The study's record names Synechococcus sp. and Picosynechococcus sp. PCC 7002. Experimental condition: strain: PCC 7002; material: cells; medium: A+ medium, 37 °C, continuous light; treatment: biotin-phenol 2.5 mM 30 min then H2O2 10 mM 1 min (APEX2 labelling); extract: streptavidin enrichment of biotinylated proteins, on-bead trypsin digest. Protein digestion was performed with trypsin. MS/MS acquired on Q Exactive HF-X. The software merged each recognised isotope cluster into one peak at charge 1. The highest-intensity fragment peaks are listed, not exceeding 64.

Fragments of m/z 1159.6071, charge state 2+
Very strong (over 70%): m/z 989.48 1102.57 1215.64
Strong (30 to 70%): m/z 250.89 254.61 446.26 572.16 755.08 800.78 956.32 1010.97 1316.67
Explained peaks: 446.26 = y4 | 989.48 = y11 | 1102.57 = y12 | 1215.64 = y13
ID: TLAGATETGTVTIIGGGDSVAAVEK (60%)
Measured neutral mass: 2317.200 Da